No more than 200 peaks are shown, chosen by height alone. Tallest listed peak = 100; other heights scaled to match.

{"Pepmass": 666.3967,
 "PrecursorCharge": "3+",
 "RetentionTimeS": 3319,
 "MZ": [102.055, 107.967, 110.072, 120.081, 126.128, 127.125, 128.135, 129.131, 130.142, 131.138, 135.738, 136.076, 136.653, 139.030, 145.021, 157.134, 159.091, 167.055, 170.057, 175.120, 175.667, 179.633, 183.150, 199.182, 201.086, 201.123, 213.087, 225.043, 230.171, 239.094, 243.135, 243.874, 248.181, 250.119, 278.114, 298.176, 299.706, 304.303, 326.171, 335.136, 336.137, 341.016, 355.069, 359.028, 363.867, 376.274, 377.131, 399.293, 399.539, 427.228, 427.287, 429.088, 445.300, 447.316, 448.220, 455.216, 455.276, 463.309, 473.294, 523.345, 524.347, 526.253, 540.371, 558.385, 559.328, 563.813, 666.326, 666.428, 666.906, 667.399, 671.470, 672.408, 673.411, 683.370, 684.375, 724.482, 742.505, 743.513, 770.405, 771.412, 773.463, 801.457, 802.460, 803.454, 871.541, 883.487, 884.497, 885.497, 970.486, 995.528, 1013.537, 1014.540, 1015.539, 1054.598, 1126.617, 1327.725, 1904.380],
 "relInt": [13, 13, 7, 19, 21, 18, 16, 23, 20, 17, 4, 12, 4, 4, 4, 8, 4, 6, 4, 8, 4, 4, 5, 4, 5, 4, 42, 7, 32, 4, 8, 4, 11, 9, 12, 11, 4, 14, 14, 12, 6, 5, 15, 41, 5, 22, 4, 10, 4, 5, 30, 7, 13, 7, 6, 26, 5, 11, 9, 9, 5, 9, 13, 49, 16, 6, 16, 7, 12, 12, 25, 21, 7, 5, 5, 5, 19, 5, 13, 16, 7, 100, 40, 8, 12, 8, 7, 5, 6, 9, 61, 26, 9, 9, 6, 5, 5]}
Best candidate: (+229.16)-TIDIEPDIEALLS(-18.01)K(+229.16)
Reliability: probable
Modified residues: a TMT 6/10/11-plex tag on the N-terminus, dehydration on S13 and a TMT 6/10/11-plex tag on K14
Molecular formula: C85[13C]8H155N17[15N]2O28
Precursor mass error: +9.2 ppm
Backbone bonds with an ion: 10 of 13
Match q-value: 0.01
Protein: Glutathione peroxidase 1 (Gpx1, P04041)
Taxon: Rattus norvegicus
Residues whose order the peaks leave open: T1-D3, P6-D7
Identified fragments:
ion	m/z
imm. E	102.055
tag reporter	126.128
tag reporter	127.125
tag reporter	128.135
tag reporter	129.131
tag reporter	130.142
tag reporter	131.138
int(EA)	201.086
int(PD)	213.087
intact tag	230.171
int(IE)	243.135
int(PDI)	326.171
y1	376.274
y2-H2O	427.287
y2	445.300
int(DIEP)	455.216
int(PDIEA)	526.253
y3-H2O	540.371
y3	558.385
b3	559.328
y4	671.470
b4	672.408
b4 13C	673.411
y5-H2O	724.482
y5	742.505
y5 13C	743.513
a5	773.463
b5	801.457
b5 13C	802.460
y6	871.541
b7-H2O	995.528
b7	1013.537
b7 13C	1014.540
b7 13C2	1015.539
b8	1126.617

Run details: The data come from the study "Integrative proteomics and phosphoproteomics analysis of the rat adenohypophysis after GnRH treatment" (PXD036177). Origin (species): Rattus norvegicus. Recorded for this sample: material: adenohypophysis; multiplexed conditions: negative control and GnRH (gonadorelin) treated. Digestion was done with trypsin. These are HCD spectra acquired on Q Exactive HF.